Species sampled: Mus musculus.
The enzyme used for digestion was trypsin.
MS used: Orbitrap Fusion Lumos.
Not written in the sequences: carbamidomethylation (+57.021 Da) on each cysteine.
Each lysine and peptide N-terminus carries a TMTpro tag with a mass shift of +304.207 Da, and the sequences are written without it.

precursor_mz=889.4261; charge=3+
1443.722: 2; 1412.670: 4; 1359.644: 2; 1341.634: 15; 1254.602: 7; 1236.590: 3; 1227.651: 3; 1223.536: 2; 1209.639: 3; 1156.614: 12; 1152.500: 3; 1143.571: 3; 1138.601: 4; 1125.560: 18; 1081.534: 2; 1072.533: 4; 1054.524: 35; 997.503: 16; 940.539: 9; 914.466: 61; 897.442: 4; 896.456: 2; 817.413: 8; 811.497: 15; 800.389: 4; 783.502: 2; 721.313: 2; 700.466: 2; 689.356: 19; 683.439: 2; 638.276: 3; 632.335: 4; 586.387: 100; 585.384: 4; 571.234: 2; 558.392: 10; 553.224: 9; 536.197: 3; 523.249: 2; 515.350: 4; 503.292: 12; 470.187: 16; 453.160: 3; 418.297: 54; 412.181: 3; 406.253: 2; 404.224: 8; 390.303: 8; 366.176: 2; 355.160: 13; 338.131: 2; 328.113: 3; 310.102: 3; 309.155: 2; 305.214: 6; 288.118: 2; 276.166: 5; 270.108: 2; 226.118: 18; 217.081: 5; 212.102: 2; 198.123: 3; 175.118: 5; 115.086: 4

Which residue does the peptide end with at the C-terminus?
Arginine, R.

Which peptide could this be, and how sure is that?
LPAPQEDTASEAGT[Phospho]PQGEVQTR (prob. 0.99)

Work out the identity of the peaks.
175.118 -> y1+; 198.123 -> internal PQ-CO; 217.081 -> internal DT; 226.118 -> internal PQ; 270.108 -> internal DTA-H2O; 276.166 -> y2+; 288.118 -> internal DTA; 305.214 -> whole tag; 355.160 -> internal PQE; 390.303 -> a1+; 404.224 -> y3+; 412.181 -> internal PQGE; 418.297 -> b1+; 470.187 -> internal PQED; 503.292 -> y4+; 515.350 -> b2+; 523.249 -> internal PAPQE; 558.392 -> a3+; 571.234 -> internal PQEDT; 586.387 -> b3+; 632.335 -> y5+; 638.276 -> internal PAPQED; 683.439 -> b4+; 689.356 -> y6+; 783.502 -> a5+; 800.389 -> y7-NH3+; 811.497 -> b5+; 817.413 -> y7+; 896.456 -> y8-H2O+; 897.442 -> y8-NH3+; 914.466 -> y8+; 940.539 -> b6+; 997.503 -> y9-H3PO4+; 1054.524 -> y10-H3PO4+; 1125.560 -> y11-H3PO4+; 1138.601 -> b8-H2O+; 1152.500 -> y10+; 1156.614 -> b8+; 1209.639 -> b9-H2O+; 1223.536 -> y11+; 1227.651 -> b9+; 1254.602 -> y12-H3PO4+; 1341.634 -> y13-H3PO4+; 1412.670 -> y14-H3PO4+; 1443.722 -> b11+

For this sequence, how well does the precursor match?
Error in ppm: +0.3 (calculated m/z 889.4258).

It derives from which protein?
RNA-binding protein Raly (Raly, Q64012), residues 261 to 282.

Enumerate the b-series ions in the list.
b1, b2, b3, b4, b5, b6, b8, b9 and b11.

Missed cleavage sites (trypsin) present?
None present.